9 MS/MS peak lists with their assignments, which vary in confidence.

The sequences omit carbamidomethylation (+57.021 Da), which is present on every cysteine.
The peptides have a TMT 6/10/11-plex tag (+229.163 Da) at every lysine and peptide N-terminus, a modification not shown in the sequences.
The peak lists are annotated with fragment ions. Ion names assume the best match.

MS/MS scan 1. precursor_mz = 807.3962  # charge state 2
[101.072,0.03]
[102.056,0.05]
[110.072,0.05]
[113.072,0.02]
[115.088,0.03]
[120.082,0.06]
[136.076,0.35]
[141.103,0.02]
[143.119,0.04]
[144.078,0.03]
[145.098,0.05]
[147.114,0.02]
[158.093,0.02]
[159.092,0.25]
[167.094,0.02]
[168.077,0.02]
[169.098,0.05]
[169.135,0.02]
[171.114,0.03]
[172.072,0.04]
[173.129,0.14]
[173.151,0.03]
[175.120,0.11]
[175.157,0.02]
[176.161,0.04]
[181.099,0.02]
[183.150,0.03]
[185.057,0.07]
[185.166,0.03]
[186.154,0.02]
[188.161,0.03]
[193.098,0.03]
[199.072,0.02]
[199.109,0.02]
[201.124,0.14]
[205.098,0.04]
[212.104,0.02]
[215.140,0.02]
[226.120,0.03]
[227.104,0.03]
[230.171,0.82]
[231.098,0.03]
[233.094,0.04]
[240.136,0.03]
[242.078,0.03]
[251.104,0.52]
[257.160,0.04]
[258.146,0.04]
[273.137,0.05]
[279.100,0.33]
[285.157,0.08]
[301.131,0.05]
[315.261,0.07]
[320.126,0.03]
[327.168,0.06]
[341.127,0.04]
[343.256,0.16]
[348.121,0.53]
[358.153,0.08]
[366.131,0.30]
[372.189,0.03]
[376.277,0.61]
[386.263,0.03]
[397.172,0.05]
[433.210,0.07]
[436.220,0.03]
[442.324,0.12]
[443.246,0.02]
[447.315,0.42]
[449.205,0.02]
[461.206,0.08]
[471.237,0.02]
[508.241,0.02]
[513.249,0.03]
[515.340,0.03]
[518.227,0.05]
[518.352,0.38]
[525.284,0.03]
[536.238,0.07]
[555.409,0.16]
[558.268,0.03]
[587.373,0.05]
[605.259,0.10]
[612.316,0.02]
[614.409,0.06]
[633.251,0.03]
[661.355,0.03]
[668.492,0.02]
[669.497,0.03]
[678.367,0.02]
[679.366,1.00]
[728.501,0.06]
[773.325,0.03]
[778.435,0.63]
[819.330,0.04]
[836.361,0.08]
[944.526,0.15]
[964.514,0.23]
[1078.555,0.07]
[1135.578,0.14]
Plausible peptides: no confident match

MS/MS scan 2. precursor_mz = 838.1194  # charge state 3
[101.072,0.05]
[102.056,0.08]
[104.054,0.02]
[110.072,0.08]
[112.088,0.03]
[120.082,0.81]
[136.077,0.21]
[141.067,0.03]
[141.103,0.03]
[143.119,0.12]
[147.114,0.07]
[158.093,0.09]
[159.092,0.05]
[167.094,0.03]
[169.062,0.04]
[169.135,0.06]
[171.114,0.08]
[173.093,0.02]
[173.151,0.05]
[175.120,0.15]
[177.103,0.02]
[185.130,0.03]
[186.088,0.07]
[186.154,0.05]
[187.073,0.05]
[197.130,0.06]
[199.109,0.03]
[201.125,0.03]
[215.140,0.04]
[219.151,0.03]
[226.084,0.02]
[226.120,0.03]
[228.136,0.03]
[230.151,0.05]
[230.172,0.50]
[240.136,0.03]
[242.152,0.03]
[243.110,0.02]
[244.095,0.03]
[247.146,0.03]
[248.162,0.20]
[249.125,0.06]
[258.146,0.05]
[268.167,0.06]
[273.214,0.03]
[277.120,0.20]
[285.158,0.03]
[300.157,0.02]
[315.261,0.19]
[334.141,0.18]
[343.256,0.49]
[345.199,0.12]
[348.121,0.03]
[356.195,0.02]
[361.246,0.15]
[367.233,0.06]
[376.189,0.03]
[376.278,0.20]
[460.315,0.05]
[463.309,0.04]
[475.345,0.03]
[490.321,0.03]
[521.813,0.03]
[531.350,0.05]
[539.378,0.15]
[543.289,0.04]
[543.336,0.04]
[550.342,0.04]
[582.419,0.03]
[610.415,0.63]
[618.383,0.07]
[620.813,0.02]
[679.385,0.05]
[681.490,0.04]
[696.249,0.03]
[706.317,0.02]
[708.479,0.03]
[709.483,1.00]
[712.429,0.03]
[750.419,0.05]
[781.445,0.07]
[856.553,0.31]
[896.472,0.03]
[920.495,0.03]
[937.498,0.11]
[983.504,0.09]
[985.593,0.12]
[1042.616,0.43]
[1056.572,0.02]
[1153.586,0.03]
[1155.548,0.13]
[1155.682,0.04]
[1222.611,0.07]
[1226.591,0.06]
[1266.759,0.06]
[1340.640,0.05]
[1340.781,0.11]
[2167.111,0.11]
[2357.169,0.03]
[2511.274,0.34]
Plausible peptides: not identified

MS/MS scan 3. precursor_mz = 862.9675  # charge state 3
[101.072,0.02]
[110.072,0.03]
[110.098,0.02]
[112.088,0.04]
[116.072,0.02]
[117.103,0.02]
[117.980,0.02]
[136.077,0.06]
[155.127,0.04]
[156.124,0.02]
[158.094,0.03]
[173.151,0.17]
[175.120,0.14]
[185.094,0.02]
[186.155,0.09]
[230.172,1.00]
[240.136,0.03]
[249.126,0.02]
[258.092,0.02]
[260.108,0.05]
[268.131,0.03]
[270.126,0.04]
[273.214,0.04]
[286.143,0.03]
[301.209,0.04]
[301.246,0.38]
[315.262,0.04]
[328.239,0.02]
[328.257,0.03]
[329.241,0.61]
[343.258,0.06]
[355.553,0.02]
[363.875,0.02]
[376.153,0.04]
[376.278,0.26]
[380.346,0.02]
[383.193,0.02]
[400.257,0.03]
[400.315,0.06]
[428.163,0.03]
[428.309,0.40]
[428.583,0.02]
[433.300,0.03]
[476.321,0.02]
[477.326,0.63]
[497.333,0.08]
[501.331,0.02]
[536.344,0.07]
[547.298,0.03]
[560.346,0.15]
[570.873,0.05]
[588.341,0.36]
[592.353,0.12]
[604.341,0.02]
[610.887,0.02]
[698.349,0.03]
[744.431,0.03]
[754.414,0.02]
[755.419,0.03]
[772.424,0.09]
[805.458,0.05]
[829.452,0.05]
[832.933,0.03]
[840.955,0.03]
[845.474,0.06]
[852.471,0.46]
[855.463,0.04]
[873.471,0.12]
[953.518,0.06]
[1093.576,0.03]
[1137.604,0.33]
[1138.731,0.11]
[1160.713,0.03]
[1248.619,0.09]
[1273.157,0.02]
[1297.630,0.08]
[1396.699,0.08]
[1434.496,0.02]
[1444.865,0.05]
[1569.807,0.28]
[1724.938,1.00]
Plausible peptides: not identified

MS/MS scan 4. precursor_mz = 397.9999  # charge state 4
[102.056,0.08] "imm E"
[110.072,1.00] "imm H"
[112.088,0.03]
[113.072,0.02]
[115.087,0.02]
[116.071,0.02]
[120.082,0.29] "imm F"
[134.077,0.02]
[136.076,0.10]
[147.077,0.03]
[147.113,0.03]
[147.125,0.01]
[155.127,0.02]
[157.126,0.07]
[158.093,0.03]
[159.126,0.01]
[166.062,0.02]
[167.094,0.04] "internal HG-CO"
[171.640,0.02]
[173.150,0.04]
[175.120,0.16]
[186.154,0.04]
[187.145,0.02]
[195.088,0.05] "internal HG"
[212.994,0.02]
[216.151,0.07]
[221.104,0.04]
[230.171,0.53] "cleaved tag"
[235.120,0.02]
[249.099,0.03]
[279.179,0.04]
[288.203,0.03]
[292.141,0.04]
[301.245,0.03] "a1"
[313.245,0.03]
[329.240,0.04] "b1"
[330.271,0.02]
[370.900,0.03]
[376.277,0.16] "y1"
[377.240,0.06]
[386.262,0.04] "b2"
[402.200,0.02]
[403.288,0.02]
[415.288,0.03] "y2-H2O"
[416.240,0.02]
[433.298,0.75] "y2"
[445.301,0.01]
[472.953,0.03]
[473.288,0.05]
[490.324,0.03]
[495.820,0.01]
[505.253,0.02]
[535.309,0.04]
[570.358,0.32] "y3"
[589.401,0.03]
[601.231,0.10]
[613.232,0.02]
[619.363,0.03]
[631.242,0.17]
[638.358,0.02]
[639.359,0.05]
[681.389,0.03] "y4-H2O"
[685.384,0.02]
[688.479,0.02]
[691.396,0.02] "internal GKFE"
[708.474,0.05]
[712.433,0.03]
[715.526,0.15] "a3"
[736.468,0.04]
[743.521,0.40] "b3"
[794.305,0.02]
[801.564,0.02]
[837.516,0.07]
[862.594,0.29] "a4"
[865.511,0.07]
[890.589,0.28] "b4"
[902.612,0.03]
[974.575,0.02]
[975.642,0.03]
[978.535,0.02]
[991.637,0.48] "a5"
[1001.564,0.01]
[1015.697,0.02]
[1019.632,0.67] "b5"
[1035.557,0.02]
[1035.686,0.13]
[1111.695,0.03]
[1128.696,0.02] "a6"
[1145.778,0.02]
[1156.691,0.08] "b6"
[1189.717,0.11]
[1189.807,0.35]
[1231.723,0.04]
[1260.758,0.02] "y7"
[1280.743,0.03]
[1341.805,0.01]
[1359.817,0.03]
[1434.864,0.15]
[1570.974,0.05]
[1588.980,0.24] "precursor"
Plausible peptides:
* VGKFEHGK (prob. 95%)
Elemental formula: C65[13C]12H124N15[15N]3O17; Intensity explained: 65%; Cleavages seen: 7 of 7

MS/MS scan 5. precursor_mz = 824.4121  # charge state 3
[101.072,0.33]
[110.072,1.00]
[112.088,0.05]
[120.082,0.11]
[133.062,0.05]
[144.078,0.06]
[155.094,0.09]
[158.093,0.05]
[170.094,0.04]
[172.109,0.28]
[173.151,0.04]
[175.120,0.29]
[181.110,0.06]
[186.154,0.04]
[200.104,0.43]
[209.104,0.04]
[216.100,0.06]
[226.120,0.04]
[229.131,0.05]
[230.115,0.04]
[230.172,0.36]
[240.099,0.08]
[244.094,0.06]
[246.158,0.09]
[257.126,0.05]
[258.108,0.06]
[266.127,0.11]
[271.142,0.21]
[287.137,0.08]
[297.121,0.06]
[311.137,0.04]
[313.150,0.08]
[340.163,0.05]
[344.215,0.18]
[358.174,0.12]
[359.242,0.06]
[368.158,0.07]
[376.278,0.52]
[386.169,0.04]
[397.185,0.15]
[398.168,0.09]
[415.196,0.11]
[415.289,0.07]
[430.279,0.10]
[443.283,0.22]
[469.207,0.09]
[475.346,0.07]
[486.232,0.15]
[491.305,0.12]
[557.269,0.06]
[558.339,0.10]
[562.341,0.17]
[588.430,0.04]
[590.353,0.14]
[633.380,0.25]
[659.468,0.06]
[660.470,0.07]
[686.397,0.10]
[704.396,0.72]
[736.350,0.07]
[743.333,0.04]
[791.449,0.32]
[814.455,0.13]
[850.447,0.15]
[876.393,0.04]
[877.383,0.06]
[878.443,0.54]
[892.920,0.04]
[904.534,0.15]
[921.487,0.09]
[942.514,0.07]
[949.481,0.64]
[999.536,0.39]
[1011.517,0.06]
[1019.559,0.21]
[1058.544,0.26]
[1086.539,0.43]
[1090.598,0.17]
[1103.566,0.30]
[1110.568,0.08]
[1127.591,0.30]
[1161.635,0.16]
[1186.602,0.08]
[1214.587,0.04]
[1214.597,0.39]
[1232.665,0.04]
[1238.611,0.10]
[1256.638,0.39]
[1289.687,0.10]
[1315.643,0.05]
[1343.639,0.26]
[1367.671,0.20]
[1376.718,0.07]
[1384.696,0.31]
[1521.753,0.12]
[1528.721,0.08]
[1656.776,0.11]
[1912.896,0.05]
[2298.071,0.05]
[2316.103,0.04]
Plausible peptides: unassigned

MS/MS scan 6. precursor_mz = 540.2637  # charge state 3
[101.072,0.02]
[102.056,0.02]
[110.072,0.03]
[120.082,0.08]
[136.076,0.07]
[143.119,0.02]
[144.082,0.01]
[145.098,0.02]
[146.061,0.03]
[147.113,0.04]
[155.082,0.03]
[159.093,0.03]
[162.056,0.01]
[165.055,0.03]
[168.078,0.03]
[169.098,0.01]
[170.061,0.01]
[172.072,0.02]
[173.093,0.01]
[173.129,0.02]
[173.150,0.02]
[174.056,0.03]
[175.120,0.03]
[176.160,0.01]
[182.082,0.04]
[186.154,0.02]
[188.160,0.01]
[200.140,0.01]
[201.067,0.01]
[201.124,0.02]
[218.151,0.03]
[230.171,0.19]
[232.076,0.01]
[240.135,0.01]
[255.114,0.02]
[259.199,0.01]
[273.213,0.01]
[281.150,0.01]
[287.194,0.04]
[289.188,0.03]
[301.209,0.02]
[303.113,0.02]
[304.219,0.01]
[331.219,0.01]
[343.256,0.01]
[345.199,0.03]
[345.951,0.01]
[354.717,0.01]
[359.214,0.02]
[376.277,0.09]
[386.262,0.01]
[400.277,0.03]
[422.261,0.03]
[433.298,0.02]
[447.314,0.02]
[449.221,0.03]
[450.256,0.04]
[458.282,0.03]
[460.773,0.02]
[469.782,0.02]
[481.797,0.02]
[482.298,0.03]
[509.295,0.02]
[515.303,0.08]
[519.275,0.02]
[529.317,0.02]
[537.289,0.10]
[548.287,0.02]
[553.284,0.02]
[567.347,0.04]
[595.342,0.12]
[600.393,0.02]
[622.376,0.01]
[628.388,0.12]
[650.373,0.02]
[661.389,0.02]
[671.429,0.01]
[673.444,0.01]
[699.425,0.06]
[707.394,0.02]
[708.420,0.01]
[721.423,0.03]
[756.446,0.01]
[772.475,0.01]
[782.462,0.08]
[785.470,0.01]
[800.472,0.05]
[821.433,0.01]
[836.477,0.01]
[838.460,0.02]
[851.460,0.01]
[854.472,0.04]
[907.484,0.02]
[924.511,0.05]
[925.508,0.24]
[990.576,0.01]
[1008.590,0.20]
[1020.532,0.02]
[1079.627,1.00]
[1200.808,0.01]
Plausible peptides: unknown

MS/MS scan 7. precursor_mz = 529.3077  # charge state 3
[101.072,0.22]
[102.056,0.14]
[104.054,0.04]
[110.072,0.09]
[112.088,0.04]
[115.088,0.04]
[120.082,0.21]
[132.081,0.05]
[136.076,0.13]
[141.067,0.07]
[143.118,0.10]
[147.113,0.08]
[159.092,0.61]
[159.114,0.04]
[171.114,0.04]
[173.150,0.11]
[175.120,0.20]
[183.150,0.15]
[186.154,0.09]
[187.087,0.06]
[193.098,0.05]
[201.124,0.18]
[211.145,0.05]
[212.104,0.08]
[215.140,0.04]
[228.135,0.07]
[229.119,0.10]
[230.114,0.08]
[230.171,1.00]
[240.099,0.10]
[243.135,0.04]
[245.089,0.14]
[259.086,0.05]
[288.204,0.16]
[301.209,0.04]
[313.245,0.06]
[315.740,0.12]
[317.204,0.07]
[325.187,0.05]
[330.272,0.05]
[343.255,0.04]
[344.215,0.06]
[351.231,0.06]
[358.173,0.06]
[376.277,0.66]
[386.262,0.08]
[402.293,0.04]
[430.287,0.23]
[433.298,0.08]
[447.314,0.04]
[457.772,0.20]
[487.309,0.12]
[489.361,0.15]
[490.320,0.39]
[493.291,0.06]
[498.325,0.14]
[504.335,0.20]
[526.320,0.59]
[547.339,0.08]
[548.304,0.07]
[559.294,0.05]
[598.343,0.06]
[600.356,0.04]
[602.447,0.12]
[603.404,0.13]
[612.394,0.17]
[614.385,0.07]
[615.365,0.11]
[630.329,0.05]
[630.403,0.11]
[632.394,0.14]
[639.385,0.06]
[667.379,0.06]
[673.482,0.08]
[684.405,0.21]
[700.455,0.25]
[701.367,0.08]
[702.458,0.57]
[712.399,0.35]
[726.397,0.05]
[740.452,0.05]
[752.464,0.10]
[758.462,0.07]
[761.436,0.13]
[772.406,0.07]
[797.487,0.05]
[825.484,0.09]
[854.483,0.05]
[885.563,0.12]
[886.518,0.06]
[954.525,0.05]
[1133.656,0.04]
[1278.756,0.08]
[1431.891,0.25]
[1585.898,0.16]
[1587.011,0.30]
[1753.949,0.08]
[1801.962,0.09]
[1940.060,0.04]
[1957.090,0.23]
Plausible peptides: not identified

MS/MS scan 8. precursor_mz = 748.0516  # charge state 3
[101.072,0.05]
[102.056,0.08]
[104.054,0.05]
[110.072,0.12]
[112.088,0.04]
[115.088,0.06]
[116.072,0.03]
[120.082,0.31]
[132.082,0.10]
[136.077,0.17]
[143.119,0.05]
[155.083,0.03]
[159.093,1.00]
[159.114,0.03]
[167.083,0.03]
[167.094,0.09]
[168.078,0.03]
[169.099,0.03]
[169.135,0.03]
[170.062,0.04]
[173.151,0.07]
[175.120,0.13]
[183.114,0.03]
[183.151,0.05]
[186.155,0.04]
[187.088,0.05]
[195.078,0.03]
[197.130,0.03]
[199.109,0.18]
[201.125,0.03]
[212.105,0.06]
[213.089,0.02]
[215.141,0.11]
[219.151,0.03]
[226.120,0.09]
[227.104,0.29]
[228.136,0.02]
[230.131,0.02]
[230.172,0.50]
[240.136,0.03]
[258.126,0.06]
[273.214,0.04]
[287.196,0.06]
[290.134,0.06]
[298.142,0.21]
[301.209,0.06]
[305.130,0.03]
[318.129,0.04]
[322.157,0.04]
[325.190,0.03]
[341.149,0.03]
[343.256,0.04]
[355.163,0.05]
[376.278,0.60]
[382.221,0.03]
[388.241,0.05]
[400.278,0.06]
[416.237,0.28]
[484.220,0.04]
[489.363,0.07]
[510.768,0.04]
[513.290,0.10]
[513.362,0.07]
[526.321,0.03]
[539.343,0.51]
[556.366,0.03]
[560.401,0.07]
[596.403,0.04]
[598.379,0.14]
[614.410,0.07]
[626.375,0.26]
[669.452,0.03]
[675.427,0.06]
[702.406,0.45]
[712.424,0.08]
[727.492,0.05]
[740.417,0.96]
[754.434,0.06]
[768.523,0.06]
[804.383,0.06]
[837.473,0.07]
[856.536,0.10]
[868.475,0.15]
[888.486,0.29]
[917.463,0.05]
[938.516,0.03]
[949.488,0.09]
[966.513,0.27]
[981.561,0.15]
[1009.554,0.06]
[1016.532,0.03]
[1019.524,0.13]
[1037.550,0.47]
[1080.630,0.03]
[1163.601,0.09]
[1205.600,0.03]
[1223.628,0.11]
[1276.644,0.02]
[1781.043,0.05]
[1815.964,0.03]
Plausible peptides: unknown

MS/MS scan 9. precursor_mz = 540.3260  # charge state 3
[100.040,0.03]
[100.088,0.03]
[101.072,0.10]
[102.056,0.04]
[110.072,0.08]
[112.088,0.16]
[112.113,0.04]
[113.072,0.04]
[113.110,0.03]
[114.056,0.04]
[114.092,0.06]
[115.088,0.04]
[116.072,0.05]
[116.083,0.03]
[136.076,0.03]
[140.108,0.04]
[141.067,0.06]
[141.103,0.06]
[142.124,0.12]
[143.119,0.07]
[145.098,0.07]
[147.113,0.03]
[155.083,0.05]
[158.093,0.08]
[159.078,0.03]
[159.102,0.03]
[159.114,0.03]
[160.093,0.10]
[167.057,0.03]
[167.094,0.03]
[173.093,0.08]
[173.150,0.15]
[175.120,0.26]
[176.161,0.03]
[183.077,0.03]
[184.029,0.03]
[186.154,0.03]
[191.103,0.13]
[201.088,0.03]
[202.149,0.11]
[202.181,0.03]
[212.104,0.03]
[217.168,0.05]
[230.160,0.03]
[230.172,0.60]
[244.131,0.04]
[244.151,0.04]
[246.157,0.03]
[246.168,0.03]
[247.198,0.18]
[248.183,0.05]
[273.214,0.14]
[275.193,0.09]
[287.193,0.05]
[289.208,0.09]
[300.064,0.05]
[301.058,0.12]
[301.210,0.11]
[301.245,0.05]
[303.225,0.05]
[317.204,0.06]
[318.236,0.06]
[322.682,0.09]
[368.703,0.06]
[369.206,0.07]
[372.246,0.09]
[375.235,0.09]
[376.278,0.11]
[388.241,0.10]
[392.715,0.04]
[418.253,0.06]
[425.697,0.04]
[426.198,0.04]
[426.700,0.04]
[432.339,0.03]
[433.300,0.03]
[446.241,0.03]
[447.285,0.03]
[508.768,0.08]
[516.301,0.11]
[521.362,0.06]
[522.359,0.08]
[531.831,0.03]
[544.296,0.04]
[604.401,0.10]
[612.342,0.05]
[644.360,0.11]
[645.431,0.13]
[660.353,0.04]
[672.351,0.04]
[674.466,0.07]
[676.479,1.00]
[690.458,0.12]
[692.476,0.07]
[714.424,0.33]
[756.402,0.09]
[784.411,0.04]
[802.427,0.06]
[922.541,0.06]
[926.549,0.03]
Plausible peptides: unidentified

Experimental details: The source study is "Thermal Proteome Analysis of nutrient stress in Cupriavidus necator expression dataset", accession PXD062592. Sample species: Cupriavidus necator H16. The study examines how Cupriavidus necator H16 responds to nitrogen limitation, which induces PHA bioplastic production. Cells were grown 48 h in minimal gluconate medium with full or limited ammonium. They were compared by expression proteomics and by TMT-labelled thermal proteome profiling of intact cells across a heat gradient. Proteolysis was carried out with trypsin. Data acquired on Q Exactive. The software merged each recognised isotope cluster into one peak at charge 1.